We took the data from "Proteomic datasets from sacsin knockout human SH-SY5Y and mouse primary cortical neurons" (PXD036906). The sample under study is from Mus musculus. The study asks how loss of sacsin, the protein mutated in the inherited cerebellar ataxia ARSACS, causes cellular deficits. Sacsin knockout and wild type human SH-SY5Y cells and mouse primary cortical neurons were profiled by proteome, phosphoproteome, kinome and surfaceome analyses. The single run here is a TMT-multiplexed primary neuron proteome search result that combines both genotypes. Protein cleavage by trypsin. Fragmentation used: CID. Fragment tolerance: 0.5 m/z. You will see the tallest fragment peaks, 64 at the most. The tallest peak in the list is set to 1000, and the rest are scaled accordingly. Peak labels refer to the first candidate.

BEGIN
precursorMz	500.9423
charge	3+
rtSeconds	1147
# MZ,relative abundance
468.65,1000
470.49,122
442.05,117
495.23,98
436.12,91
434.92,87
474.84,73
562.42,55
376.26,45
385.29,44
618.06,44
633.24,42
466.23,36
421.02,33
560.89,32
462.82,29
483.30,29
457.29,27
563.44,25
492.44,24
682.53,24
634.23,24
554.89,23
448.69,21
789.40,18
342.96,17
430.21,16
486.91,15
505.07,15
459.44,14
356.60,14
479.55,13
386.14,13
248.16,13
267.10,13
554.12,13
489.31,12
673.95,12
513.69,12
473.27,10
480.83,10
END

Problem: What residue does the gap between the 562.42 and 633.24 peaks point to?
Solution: The gap is 70.82, which matches alanine (A), residue mass 71.04.

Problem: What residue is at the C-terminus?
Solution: That is lysine (K).

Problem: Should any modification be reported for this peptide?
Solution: Yes. Present: a TMT 6/10/11-plex tag on K12.

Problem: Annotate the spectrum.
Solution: 376.26 = y1 | 385.29 = b7^2 | 434.92 = b8^2 | 457.29 = y2-H2O | 470.49 = b9^2 | 495.23 = precursor-H2O^3 | 560.89 = y9^2 | 562.42 = y3 | 618.06 = y10^2 | 633.24 = y4 | 682.53 = y11^2

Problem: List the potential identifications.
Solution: HENPPHGVASVK[+229.1629], confident